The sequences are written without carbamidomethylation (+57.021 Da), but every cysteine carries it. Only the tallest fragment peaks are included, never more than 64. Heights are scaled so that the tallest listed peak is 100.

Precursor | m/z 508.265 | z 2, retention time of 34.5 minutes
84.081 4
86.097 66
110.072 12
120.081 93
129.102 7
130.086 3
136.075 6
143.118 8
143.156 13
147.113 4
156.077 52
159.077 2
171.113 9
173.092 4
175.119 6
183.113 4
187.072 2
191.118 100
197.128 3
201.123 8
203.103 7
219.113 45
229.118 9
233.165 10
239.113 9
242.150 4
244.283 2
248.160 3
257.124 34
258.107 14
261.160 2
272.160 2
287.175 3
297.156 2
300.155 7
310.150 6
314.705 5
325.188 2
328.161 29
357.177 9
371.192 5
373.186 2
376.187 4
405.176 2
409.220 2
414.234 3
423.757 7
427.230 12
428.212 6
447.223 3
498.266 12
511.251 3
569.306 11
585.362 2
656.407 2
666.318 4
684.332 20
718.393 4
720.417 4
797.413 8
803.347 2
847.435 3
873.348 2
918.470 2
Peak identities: 156.077: y_1; 257.124: y_2; 328.161: y_3; 427.230: y_4; 498.266: y_5; 569.306: y_6; 684.332: y_7; 797.413: y_8; 219.113: b_2; 447.223: b_4; 239.113: y_2-H2O; 310.150: y_3-H2O; 409.220: y_4-H2O; 666.318: y_7-H2O; 191.118: a_2; 143.118: int. AV-CO; 159.077: int. DA-CO; 171.113: int. AV; 173.092: int. AT; 187.072: int. DA; 201.123: int. ID-CO; 229.118: int. ID; 233.165: int. FI-CO; 242.150: int. AAV; 258.107: int. DAA; 261.160: int. FI; 272.160: int. VAT; 300.155: int. IDA; 357.177: int. DAAV; 371.192: int. IDAA; 376.187: int. FID; 86.097: immonium L/I; 110.072: immonium H; 120.081: immonium F
Putative peptide: AFIDAAVATH
Estimated probability: 99%
Next best: none found
PTMs: none
Elemental formula: C46H70N12O14
Calculated mass: 1014.5134 Da
Matched intensity: 84%
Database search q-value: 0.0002
Order not fixed by the main ion series: A1-F2

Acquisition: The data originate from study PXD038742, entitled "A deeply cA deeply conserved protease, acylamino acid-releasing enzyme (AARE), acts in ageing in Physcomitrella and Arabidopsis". The digestion used trypsin. These spectra were measured on Q Exactive.